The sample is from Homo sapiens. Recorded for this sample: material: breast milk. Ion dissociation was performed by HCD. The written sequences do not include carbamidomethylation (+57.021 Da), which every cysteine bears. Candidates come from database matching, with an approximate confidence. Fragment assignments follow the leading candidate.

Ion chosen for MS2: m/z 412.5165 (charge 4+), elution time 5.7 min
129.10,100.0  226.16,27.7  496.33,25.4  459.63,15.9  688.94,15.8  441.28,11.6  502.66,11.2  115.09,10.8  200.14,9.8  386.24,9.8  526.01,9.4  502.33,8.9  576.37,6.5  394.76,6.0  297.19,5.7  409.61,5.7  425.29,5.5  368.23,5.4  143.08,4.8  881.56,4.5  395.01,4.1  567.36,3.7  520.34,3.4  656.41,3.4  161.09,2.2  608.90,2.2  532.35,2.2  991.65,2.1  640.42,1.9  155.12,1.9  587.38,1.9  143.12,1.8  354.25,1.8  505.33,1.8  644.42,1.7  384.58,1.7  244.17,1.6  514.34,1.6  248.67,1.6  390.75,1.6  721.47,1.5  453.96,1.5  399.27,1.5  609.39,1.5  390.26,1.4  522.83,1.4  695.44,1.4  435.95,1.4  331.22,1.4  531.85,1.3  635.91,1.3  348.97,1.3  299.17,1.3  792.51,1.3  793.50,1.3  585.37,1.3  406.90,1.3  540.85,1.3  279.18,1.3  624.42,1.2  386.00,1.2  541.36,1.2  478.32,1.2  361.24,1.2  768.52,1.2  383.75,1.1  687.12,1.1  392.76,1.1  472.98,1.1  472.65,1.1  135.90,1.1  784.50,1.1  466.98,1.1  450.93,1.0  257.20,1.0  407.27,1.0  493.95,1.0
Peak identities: 115.09 (a2), 143.08 (b2), 161.09 (y2), 200.14 (int AK), 226.16 (int KP), 248.67 (b5++), 297.19 (int AKP), 331.22 (b10+++), 354.25 (int KPK), 368.23 (b4), 383.75 (b8++), 384.58 (y12+++), 386.24 (y4), 392.76 (y8++), 394.76 (y16++++), 395.01 (y16++++ 13C), 399.27 (int KAAK), 425.29 (int AKPK), 441.28 (y9++), 459.63 (y14+++), 478.32 (b5-H2O), 496.33 (b5), 502.33 (y15+++), 502.66 (y15+++ 13C), 505.33 (y10++), 514.34 (y5), 526.01 (y16+++), 531.85 (b11++), 540.85 (y11++), 567.36 (b6), 576.37 (y12++), 585.37 (y6), 640.42 (y13++), 656.41 (y7), 688.94 (y14++), 784.50 (y8), 881.56 (y9), 991.65 (b10)
Candidate sequences: {"AAKPKAAKPKAAKPKAA": "99%"}
PTMs: none
Bonds covered: 14 of 16
Protein's organism: Homo sapiens
Observed mass: 1646.037 Da